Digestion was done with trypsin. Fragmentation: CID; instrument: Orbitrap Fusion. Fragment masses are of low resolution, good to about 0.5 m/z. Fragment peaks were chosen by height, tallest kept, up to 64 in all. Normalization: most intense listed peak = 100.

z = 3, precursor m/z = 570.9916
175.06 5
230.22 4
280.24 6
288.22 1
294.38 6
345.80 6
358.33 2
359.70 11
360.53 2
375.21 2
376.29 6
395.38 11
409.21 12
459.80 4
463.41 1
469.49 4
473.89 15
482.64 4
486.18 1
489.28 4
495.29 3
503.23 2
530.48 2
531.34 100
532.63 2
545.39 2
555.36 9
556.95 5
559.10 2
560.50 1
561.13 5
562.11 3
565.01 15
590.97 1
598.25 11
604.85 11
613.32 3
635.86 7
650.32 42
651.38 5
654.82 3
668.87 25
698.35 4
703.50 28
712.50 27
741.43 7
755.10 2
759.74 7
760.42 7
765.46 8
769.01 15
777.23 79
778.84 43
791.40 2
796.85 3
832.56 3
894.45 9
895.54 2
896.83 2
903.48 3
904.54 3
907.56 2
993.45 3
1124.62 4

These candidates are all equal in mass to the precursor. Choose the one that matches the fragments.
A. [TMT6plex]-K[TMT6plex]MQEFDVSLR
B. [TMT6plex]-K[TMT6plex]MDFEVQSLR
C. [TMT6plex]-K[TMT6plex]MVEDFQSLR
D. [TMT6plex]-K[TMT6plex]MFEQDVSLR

It is C, [TMT6plex]-K[TMT6plex]MVEDFQSLR. Matched b and y ion counts: 12 for A, 13 for B, 18 for C and 12 for D.

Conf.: 0.99
Peak labels:
b5²⁺ 531.34
y5 650.32
b8-H2O²⁺ 703.50
b8²⁺ 712.50
b7²⁺ 668.87
parent-H2O³⁺ 565.01
b9²⁺ 769.01
b4²⁺ 473.89
b3²⁺ 409.21
b6²⁺ 604.85
b2²⁺ 359.70
y7 894.45
y6 765.46
b1²⁺ 294.38
y5 M+1 651.38
y1 175.06
y9 1124.62
y8 993.45
y4 503.23
y3 375.21
y7 M+1 895.54
y2 288.22